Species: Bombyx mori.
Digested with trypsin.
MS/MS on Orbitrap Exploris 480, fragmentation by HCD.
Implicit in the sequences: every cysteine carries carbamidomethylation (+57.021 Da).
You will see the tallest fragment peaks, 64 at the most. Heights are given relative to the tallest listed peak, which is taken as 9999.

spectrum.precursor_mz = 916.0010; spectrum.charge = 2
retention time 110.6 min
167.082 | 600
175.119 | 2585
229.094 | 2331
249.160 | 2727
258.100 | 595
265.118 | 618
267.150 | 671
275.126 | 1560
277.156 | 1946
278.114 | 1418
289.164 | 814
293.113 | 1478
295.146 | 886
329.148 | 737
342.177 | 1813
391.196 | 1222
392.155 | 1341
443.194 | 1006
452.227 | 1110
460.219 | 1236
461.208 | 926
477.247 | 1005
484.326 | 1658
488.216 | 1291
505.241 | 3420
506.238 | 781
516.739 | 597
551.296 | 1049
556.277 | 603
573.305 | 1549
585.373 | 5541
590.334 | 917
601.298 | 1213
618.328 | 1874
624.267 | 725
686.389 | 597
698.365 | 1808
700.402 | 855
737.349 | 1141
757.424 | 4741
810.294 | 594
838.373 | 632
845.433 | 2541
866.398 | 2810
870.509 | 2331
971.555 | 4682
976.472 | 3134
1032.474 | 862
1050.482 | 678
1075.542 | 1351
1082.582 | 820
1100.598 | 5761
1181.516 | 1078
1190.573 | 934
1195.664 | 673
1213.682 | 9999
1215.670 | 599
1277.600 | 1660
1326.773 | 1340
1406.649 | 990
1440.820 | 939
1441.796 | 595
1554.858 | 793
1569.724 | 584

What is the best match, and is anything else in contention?
IYNNILETIGDTPLVR
ID confidence: secure, 99%
Other contenders: nothing close

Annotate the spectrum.
y1 +R 175.119 | y4 +PLV 484.326 | y5 +T 585.373 | y6 +D 700.402 | y7 +G 757.424 | y8 +I 870.509 | y9 +T 971.555 | y10 +E 1100.598 | y11 +L 1213.682 | y12 +I 1326.773 | y13 +N 1440.820 | y14 +N 1554.858 | b2 +IY 277.156 | b3 +N 391.196 | b4 +N 505.241 | b5 +I 618.328 | y10-18 1082.582 | y11-18 1195.664 | b4-17 488.216 | b5-17 601.298 | a2 249.160 | a4 477.247 | a5 590.334 | int. NN 229.094 | int. YN 278.114 | int. NNI 342.177